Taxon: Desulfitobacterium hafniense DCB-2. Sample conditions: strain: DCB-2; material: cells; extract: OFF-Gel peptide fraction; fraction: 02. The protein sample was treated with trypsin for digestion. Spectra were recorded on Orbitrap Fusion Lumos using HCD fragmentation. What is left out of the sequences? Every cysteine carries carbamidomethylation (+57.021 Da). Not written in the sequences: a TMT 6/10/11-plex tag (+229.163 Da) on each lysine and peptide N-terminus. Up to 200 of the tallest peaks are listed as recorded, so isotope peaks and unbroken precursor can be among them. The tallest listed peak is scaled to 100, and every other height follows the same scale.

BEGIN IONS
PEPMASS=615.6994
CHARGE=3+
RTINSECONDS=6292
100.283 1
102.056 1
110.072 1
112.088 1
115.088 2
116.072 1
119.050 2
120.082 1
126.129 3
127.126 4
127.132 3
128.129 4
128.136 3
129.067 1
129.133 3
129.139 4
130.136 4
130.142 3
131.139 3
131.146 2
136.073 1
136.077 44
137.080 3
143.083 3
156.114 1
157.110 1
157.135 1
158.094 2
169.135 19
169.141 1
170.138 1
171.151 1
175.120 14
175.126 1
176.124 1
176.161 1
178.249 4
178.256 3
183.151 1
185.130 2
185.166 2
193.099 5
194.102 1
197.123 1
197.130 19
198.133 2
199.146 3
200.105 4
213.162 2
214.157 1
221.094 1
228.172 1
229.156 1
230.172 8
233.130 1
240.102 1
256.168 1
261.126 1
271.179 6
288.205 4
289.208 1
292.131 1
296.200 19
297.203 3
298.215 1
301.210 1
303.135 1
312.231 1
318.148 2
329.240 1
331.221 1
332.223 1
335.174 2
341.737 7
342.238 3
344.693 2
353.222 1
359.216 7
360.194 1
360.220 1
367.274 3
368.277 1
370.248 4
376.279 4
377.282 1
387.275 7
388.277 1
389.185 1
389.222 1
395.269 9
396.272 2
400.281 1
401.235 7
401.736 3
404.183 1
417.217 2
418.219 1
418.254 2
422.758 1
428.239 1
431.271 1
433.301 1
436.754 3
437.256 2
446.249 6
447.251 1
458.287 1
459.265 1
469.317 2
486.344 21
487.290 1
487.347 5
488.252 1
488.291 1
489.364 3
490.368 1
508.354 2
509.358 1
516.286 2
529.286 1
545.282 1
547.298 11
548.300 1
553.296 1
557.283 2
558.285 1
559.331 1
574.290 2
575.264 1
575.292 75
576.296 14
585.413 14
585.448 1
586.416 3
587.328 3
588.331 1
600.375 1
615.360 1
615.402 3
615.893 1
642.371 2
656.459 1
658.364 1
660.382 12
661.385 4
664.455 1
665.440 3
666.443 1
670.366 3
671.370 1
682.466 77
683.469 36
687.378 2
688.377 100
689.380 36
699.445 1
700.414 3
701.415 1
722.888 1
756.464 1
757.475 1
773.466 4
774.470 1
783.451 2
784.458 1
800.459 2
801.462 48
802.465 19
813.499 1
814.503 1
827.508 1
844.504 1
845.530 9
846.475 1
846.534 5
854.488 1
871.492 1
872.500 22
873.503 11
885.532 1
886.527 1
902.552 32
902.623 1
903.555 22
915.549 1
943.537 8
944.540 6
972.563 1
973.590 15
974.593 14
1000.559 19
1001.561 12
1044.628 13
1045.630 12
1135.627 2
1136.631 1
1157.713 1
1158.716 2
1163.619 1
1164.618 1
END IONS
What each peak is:
- y1, 175.12
- y2, 288.21
- y3, 387.28
- y4, 486.34
- y5, 585.41
- y6, 682.47
- y6++, 341.74
- y7, 845.53
- y8, 902.55
- y9, 973.59
- y10, 1044.63
- y11, 1157.71
- b1, 359.22
- b2, 446.25
- b3, 575.29
- b4, 688.38
- b5, 801.46
- b6, 872.50
- b7, 943.54
- b8, 1000.56
- b9, 1163.62
- y1-H2O, 157.11
- y1-NH3, 158.09
- y2-NH3, 271.18
- y3-NH3, 370.25
- y4-NH3, 469.32
- y6-NH3, 665.44
- y8-NH3, 885.53
- b2-H2O, 428.24
- b3-H2O, 557.28
- b4-H2O, 670.37
- b5-H2O, 783.45
- b6-H2O, 854.49
- a1, 331.22
- a2, 418.25
- a3, 547.30
- a4, 660.38
- a5, 773.47
- a6, 844.50
- a7, 915.55
- a8, 972.56
- a9, 1135.63
- internal-AA-CO, 115.09
- internal-AG, 129.07
- internal-AA, 143.08
- internal-LA-CO, 157.14
- internal-PV-CO, 169.14
- internal-VV-CO, 171.15
- internal-LA, 185.13
- internal-VI-CO, 185.17
- internal-GY-CO, 193.10
- internal-PV, 197.13
- internal-VV, 199.15
- internal-AAG, 200.11
- internal-VI, 213.16
- internal-GY, 221.09
- internal-YP-CO, 233.13
- internal-LAA, 256.17
- internal-YP, 261.13
- internal-AGY, 292.13
- internal-PVV, 296.20
- internal-ILA, 298.22
- internal-VVI, 312.23
- internal-GYP, 318.15
- internal-YPV, 360.19
- internal-AGYP, 389.19
- internal-PVVV, 395.27
- internal-GYPV, 417.22
- internal-YPVV, 459.27
- internal-PVVVI, 508.35
- imm. E, 102.06
- imm. R-NH3, 112.09
- imm. Y, 136.08
- whole tag, 230.17
- tag reporter, 126.13
- tag reporter, 127.13
- tag reporter, 127.13
- tag reporter, 128.13
- tag reporter, 128.14
- tag reporter, 129.13
- tag reporter, 129.14
- tag reporter, 130.14
- tag reporter, 130.14
- tag reporter, 131.14
- tag reporter, 131.15
- imm. Y M+1, 137.08
- internal-PV-CO M+1, 170.14
- y1 M+1, 176.12
- internal-GY-CO M+1, 194.10
- internal-PV M+1, 198.13
- y2 M+1, 289.21
- internal-PVV M+1, 297.20
- a1 M+1, 332.22
- y6++ M+1, 342.24
- b1 M+1, 360.22
- y3 M+1, 388.28
- internal-PVVV M+1, 396.27
- internal-GYPV M+1, 418.22
- b2 M+1, 447.25
- y4 M+1, 487.35
- internal-PVVVI M+1, 509.36
- a3 M+1, 548.30
- b3-H2O M+1, 558.29
- b3 M+1, 576.30
- y5 M+1, 586.42
- a4 M+1, 661.39
- y6-NH3 M+1, 666.44
- b4-H2O M+1, 671.37
- y6 M+1, 683.47
- b4 M+1, 689.38
- a5 M+1, 774.47
- b5-H2O M+1, 784.46
- b5 M+1, 802.47
- y7 M+1, 846.53
- b6 M+1, 873.50
- y8-NH3 M+1, 886.53
- y8 M+1, 903.56
- b7 M+1, 944.54
- y9 M+1, 974.59
- b8 M+1, 1001.56
- y10 M+1, 1045.63
- a9 M+1, 1136.63
- y11 M+1, 1158.72
- b9 M+1, 1164.62
Suggested sequence: ESEILAAGYPVVVIR (prob. 0.99)
Modified residues: only the fixed ones
Calculated monoisotopic mass: 1844.0610 Da
Mass error: +8.3 ppm
Cleavages seen: 14 of 14
Protein's organism: Desulfitobacterium hafniense
Neutral mass: 1844.076 Da
Order not fixed by the main ion series: none